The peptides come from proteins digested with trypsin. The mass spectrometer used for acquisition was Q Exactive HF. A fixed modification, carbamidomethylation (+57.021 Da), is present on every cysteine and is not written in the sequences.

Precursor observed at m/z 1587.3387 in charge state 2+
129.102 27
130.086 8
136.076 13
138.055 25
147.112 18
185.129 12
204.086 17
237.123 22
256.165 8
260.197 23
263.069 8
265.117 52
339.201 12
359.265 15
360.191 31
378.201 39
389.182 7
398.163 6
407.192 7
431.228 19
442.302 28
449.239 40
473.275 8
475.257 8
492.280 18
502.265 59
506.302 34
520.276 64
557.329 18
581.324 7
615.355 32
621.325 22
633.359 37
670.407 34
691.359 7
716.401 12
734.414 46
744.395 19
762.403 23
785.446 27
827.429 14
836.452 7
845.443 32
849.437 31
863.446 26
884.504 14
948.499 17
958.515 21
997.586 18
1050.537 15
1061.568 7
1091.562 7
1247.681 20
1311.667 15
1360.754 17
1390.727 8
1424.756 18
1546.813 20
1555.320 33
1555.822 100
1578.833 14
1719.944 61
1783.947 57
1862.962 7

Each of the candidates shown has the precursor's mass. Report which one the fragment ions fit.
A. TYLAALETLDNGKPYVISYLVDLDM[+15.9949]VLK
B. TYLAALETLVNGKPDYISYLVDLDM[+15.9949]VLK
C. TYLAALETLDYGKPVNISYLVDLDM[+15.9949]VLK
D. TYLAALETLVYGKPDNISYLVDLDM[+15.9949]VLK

Final answer: A, TYLAALETLDNGKPYVISYLVDLDM[+15.9949]VLK.

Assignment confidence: almost certain
Matched peaks: 147.11 is y1; 260.20 is y2; 359.27 is y3; 506.30 is y4; 621.33 is y5; 734.41 is y6; 849.44 is y7; 948.50 is y8; 1311.67 is y11; 1424.76 is y12; 1783.95 is y15; 265.12 is b2; 378.20 is b3; 449.24 is b4; 520.28 is b5; 633.36 is b6; 762.40 is b7; 863.45 is b8; 1091.56 is b10; 1390.73 is b13; 744.40 is b14^2; 1862.96 is b17; 129.10 is y1-H2O; 130.09 is y1-NH3; 442.30 is y4-CH4SO; 557.33 is y5-CH4SO; 670.41 is y6-CH4SO; 716.40 is y6-H2O; 884.50 is y8-CH4SO; 997.59 is y9-CH4SO; 1247.68 is y11-CH4SO; 1719.94 is y15-CH4SO; 360.19 is b3-H2O; 431.23 is b4-H2O; 502.27 is b5-H2O; 615.36 is b6-H2O; 845.44 is b8-H2O; 958.52 is b9-H2O; 237.12 is a2; 492.28 is a5; 1578.83 is parent-NH3^2; 185.13 is internal-LA; 256.17 is internal-LAA; 263.07 is internal-DM[+15.9949]; 473.28 is internal-PYVI; 136.08 is imm. Y